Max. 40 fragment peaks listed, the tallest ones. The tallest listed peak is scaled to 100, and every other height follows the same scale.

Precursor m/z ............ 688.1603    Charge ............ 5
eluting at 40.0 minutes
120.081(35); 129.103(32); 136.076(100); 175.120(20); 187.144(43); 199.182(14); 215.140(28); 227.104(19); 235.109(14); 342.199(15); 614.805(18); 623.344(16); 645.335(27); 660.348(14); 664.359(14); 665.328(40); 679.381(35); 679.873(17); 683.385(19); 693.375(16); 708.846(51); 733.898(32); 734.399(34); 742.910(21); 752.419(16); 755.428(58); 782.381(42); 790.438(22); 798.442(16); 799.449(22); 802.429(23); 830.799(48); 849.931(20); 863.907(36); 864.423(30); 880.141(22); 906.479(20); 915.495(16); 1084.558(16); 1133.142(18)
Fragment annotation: 175.120 y(1)+; 1084.558 y(9)+; 614.805 y(11)++; 665.328 y(12)++; 708.846 y(13)++; 782.381 y(14)++; 863.907 y(15)++; 742.910 b(14)++; 799.449 b(15)++; 683.385 b(13)-H2O++; 733.898 b(14)-H2O++; 734.399 b(14)-NH3++; 790.438 b(15)-H2O++; 215.140 a(2)+; 235.109 int(FS); 120.081 imm F; 136.076 imm Y
Possible peptides:
- EIKKAASELINEGTLIYFSTGSTTMYGLKDR: 0.90
Modified residues: none
Formula: C152H246N38O50S
Backbone bonds with an ion: 9 of 30
Precursor neutral mass: 3435.765 Da

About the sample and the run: Source organism: Desulfofundulus sp. TPOSR. Conditions of this sample: strain: TPOSR (DSM 110707); genome: GCF_011393055.1; material: cells; treatment: lactate (20 mM) as electron donor; time: mid-exponential phase. Proteins were proteolysed with trypsin. Acquisition: HCD on Orbitrap Exploris 480.